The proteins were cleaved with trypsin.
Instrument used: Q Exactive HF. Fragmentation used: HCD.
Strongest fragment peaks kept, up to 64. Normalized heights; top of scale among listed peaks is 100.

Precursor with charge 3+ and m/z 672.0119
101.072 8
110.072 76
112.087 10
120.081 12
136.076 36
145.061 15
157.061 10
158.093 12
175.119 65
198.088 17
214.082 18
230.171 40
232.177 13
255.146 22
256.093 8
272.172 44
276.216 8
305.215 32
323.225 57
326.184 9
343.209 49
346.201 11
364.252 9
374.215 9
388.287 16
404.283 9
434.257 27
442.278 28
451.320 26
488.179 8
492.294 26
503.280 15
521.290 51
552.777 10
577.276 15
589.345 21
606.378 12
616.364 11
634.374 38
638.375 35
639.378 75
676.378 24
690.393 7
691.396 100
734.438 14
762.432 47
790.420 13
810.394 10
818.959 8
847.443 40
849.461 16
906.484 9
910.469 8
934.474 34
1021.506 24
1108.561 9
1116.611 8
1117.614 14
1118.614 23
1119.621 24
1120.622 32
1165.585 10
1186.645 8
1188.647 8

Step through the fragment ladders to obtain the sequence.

Neutral mass 2013.014 Da (precursor m/z 672.0119, 3+).

y ladder (C-terminus first), start = water + proton (19.018):
y1 175.119: +156.101 = R
y2 272.172: +97.053 = P
y3 343.209: +71.037 = A
y4 442.278: +99.069 = V
y5 589.345: +147.067 = F
y6 676.378: +87.033 = S
y7 790.420: +114.042 = N
y8 847.443: +57.023 = G
y9 934.474: +87.031 = S
y10 1021.506: +87.032 = S
Delta (MH+ - last y): 992.52 = residues left unassigned

The b series goes from the N-terminus, and its starting value is a proton (1.007):
b1 434.257: +433.250 = E with the terminal +304.21
b2 521.290: +87.033 = S
b3 634.374: +113.084 = L/I
b4 691.396: +57.022 = G
b5 762.432: +71.036 = A
b6 849.461: +87.029 = S
b7 906.484: +57.023 = G

Between the cleavages of b 906.484 and y 1021.506, by the precursor mass: 87.04 = S

The peptide matched here is (tmtpro)-ESLGASGSSSGNSFVAPR; its mass is calculated as 2013.009 Da. The mass differences alone cannot distinguish L from I.

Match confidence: 99%
Fragment ions:
* 112.087 = Imm-R-NH3
* 120.081 = Imm-F
* 145.061 = int SG
* 158.093 = y1-NH3
* 175.119 = y1
* 255.146 = y2-NH3
* 272.172 = y2
* 305.215 = whole tag
* 326.184 = y3-NH3
* 343.209 = y3
* 434.257 = b1
* 442.278 = y4
* 503.280 = b2-H2O
* 521.290 = b2
* 589.345 = y5
* 606.378 = a3
* 616.364 = b3-H2O
* 634.374 = b3
* 676.378 = y6
* 691.396 = b4
* 734.438 = a5
* 762.432 = b5
* 790.420 = y7
* 847.443 = y8
* 849.461 = b6
* 906.484 = b7
* 934.474 = y9
* 1021.506 = y10